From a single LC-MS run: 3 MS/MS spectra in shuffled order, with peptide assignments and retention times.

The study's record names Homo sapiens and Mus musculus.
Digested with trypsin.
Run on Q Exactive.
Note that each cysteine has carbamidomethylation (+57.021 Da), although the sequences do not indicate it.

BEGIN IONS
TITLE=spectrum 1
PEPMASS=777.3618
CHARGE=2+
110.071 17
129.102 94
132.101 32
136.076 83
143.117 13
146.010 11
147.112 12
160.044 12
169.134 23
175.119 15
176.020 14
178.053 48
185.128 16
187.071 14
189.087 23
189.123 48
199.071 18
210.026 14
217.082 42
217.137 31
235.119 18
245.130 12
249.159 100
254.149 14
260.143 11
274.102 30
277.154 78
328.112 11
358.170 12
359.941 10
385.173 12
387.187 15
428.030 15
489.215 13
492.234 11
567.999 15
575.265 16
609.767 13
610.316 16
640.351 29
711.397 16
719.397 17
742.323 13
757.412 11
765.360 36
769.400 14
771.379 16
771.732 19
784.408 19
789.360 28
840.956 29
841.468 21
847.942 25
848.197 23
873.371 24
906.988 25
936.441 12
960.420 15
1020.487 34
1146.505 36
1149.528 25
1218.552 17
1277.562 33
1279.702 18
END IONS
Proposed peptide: IYMKNDPSAESEGL
Conf.: secure
Assigned peaks:
y1+ 132.101
imm. Y 136.076
y2+ 189.123
a2+ 249.159
int. SEG 274.102
b2+ 277.154
int. KND 358.170
int. PSAE 385.173
y4-H2O+ 387.187
int. MKND 489.215
b10++ 575.265
b6+ 765.360
y8+ 789.360
b9+ 1020.487
b10+ 1149.528
b11-H2O+ 1218.552
y12+ 1277.562
RT: 80.2 min

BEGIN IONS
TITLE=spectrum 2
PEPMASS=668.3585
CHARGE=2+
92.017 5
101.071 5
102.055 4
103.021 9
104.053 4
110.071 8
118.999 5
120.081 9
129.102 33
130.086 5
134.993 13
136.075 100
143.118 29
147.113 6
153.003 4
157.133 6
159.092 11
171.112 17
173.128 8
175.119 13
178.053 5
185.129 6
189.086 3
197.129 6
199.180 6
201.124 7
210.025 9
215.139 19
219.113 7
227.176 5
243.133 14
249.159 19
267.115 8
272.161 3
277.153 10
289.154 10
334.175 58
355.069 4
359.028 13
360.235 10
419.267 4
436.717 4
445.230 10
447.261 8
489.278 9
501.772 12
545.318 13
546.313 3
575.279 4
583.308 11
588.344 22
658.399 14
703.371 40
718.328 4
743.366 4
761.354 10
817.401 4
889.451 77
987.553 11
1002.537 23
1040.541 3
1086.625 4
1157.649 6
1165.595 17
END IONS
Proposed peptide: GIYLWDVEGRK
Conf.: secure
Assigned peaks:
imm. E 102.055
y1-H2O+ 129.102
y1-NH3+ 130.086
imm. Y 136.075
a2+ 143.118
y1+ 147.113
imm. W 159.092
b2+ 171.112
int. IY-CO 249.159
int. IY 277.153
b3+ 334.175
y3+ 360.235
a4+ 419.267
y7-NH3++ 436.717
y7++ 445.230
b4+ 447.261
y4+ 489.278
y8++ 501.772
y9++ 583.308
y5+ 588.344
y6+ 703.371
y7+ 889.451
y8+ 1002.537
y9+ 1165.595
RT: 102.2 min

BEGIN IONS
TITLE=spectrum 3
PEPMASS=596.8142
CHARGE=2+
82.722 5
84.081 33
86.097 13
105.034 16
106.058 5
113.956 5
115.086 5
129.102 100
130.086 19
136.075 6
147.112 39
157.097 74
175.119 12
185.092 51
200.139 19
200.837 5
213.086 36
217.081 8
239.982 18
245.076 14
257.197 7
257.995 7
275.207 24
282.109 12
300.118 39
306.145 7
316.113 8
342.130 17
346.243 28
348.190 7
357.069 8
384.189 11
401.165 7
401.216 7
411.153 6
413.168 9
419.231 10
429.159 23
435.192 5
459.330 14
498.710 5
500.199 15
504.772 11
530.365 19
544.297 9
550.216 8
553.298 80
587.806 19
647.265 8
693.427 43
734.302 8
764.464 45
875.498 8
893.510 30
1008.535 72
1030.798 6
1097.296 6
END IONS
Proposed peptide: SPDEAYAIAKK
Conf.: secure
Assigned peaks:
imm. K-NH3 84.081
imm. L/I 86.097
y1-H2O+ 129.102
y1-NH3+ 130.086
imm. Y 136.075
y1+ 147.112
a2+ 157.097
b2+ 185.092
int. AK 200.139
int. PD 213.086
int. DE-CO 217.081
int. DE 245.076
y2-H2O+ 257.197
y2+ 275.207
b3-H2O+ 282.109
b3+ 300.118
int. AYA 306.145
int. DEA 316.113
int. PDE 342.130
y3+ 346.243
int. YAI 348.190
a4+ 401.165
b4-H2O+ 411.153
int. PDEA 413.168
int. AYAI 419.231
b4+ 429.159
y4+ 459.330
b5+ 500.199
y9++ 504.772
y5+ 530.365
y10-H2O++ 544.297
y10++ 553.298
prec-H2O++ 587.806
int. PDEAYA 647.265
y6+ 693.427
b7+ 734.302
y7+ 764.464
y8-H2O+ 875.498
y8+ 893.510
y9+ 1008.535
RT: 45.2 min